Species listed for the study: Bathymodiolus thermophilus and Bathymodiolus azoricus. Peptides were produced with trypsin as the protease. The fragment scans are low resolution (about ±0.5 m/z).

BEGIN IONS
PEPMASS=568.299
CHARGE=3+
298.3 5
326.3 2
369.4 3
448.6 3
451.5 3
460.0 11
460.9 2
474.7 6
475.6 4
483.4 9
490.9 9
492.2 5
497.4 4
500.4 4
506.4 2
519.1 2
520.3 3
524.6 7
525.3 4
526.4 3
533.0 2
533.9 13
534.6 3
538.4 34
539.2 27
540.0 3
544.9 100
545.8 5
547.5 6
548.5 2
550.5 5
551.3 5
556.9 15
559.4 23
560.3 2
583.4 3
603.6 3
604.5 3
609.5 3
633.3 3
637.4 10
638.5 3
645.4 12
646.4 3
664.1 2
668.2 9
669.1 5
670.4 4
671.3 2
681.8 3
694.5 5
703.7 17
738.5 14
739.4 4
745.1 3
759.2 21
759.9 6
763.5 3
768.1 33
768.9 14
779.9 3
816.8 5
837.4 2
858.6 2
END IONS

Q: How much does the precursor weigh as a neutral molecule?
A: M = (m/z − 1.00728) × 3 = 1701.875 Da.

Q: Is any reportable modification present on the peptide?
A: Negative.

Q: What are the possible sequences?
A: APEAKPWGQTVSYIR
Confidence: 90%

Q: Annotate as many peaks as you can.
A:
298.3 → b3
483.4 → b9++
497.4 → b5
533.9 → b10++
538.4 → y4
544.9 → y14+++
637.4 → y5
638.5 → y5 iso1
668.2 → y11++
703.7 → y12++
738.5 → y6
739.4 → y6 iso1
759.2 → y13-H2O++
768.1 → y13++
837.4 → b8